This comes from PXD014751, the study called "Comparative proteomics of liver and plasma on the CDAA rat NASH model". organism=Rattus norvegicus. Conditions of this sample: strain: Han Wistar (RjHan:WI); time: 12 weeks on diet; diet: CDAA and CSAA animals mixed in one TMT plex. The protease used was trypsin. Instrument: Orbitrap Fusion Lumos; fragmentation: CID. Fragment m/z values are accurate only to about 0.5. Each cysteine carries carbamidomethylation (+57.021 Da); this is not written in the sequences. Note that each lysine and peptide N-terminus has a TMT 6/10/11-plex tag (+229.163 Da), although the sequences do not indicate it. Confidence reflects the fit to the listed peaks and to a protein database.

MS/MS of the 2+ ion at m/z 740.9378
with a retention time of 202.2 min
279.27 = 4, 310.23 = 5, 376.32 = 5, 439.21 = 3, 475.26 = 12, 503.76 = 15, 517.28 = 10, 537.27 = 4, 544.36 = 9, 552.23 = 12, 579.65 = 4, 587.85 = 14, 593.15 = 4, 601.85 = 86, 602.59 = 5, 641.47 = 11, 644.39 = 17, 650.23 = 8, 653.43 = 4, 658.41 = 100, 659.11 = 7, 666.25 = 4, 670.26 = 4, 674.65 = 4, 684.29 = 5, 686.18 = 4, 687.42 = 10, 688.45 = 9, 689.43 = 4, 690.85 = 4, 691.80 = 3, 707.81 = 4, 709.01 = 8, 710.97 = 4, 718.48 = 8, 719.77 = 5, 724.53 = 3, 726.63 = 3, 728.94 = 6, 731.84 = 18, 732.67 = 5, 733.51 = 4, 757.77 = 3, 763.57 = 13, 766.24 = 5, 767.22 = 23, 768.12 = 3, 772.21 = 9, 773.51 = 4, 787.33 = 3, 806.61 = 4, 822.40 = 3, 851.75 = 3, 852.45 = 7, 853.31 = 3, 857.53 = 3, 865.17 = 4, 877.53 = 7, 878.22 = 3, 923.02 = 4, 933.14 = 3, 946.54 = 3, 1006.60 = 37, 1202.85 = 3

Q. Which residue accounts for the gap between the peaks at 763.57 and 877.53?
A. A gap of 113.96 fits asparagine (N), residue mass 114.04.

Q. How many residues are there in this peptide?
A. Length: 11 residues.

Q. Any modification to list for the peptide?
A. None.

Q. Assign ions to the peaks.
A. 279.27 -> y2 +IF, 475.26 -> y4 +PV, 718.48 -> y6 +NE, 537.27 -> b3 +GIH, 763.57 -> b5 +LI, 877.53 -> b6 +N, 1006.60 -> b7 +E, 503.76 -> b7(2+), 552.23 -> b8(2+) +P, 1202.85 -> b9 +V, 601.85 -> b9(2+), 658.41 -> b10(2+) +I, 731.84 -> parent-H2O(2+)

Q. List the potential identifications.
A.
1) GIHLINEPVIF (confidence 99%)

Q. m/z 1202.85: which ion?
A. The peak at m/z 1202.85 comes from b9, that is, the first 9 residues (GIHLINEPV), charge 1+.

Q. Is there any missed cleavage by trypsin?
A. It has none.

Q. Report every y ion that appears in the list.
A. y2, y4 and y6.

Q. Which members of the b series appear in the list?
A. b3, b5, b6, b7, b8, b9 and b10.